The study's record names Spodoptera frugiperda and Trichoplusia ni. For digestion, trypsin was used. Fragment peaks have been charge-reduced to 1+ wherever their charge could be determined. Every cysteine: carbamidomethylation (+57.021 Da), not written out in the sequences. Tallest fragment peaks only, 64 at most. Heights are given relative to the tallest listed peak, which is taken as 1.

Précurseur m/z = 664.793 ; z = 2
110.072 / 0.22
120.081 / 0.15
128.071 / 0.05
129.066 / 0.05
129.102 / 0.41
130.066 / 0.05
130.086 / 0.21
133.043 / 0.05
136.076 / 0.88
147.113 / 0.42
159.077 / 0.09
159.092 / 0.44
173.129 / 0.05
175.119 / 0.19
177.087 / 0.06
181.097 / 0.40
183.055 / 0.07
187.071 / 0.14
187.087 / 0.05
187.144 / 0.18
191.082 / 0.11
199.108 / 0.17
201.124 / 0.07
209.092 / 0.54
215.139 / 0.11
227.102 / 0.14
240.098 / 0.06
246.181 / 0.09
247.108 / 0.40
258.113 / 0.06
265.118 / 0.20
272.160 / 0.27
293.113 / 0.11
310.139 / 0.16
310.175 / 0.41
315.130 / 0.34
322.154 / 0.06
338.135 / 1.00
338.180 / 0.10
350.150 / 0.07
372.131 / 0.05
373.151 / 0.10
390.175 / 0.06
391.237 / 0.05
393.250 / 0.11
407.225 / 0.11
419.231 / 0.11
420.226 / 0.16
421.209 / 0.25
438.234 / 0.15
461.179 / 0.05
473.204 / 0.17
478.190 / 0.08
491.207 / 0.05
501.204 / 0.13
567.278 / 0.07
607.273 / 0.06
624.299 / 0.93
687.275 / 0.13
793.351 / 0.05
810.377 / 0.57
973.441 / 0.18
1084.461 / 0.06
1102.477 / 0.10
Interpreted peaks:
147.11  y1
310.18  y2
438.23  y3
567.28  y4
624.30  y5
810.38  y6
973.44  y7
1102.48  y8
227.10  b2
129.10  y1-H2O
130.09  y1-NH3
420.23  y3-H2O
421.21  y3-NH3
607.27  y5-NH3
793.35  y6-NH3
209.09  b2-H2O
338.14  b3-H2O
687.28  b5-H2O
199.11  a2
159.08  internal GE-CO
187.07  internal GE
265.12  internal EY-CO
293.11  internal EY
315.13  internal GEQ
322.15  internal YW-CO
350.15  internal YW
373.15  internal WGE
478.19  internal GEQY
136.08  immonium Y
159.09  immonium W
Proposed sequence: EPEYWGEQYK, probability 99%
Elemental formula: C62H81N13O20 | Matched intensity: 68% | Bonds covered: 8 of 9 | Precursor neutral mass: 1327.571 Da